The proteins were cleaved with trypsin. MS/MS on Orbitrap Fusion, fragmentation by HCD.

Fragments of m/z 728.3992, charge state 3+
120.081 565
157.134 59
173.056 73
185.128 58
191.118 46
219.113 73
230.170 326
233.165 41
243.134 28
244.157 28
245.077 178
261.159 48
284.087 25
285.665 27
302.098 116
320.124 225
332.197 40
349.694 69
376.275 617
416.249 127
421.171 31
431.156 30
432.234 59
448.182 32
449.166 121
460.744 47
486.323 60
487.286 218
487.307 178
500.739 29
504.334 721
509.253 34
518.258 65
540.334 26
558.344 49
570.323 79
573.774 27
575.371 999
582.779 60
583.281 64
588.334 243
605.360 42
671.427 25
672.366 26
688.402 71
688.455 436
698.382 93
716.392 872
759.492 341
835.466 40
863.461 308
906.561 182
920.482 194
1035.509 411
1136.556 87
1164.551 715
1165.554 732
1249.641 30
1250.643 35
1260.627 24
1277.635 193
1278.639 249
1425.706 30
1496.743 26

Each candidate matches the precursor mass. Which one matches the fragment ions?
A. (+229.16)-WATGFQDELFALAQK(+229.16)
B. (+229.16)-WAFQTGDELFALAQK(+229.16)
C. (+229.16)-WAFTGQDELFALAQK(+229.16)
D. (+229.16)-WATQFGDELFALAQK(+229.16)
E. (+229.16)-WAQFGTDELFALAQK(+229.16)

Option D. Ion types: b and y; matched: 13 for A, 13 for B, 12 for C, 15 for D and 12 for E.

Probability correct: 0.99
Peak annotations:
ion	m/z
imm. F	120.081
internal AL-CO	157.134
internal GD	173.056
internal AL	185.128
internal FA-CO	191.118
internal FA	219.113
whole tag	230.170
internal LF-CO	233.165
internal EL	243.134
y2-NH3^2	244.157
internal DE	245.077
internal LF	261.159
internal GDE-H2O	284.087
internal GDE	302.098
internal FGD	320.124
internal LFA	332.197
y1	376.275
b1	416.249
internal QFGD	448.182
internal FGDE	449.166
y2-H2O	486.323
b2	487.286
y2-NH3	487.307
y2	504.334
y3-NH3	558.344
b3-H2O	570.323
y3	575.371
b3	588.334
y4-NH3	671.427
a4	688.402
y4	688.455
b4-H2O	698.382
b4	716.392
y5	759.492
a5	835.466
b5	863.461
y6	906.561
b6	920.482
b7	1035.509
a8	1136.556
b8	1164.551
b8 iso1	1165.554
a9	1249.641
a9 iso1	1250.643
b9	1277.635
b9 iso1	1278.639